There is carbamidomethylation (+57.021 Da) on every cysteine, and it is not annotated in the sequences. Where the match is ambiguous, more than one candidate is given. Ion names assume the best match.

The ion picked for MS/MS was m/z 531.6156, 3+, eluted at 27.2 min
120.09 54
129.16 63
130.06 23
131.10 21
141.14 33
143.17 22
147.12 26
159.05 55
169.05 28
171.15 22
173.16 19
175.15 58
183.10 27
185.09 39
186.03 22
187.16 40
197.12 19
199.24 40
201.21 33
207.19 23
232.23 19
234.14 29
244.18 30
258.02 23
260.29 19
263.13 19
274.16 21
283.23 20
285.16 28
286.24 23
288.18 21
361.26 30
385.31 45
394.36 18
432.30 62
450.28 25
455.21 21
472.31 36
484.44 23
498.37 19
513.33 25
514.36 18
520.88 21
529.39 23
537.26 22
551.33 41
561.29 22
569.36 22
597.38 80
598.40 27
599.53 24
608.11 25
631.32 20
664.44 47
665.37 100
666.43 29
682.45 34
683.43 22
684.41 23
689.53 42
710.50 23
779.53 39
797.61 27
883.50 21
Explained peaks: 129.16 is y1-H2O, 147.12 is y1, 175.15 is y3++, 234.14 is y2, 385.31 is b3, 450.28 is y4, 484.44 is b9-H2O++, 498.37 is b4, 537.26 is y5, 597.38 is b5, 598.40 is b5 M+1, 665.37 is y7, 666.43 is y7 M+1, 710.50 is b6, 797.61 is b7, 883.50 is y9
Candidates:
* LRDIVISMGASTDSK, probability 99%
Modified residues: none | Precursor error: +0.6 ppm | Cleavages seen: 11 of 14 | Observed mass: 1591.825 Da | Order not fixed by the main ion series: L1-D3, G9-A10

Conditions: Sample organism: Buchnera aphidicola str. APS (Acyrthosiphon pisum). Recorded for this sample: strain: APS (symbiont of Acyrthosiphon pisum); material: Buchnera cells isolated from pea aphids; host: Acyrthosiphon pisum line LSR1, 4th instar. Cleavage enzyme: trypsin. The instrument used was Orbitrap Fusion. Fragments were measured at unit resolution, so match them within 0.5 m/z.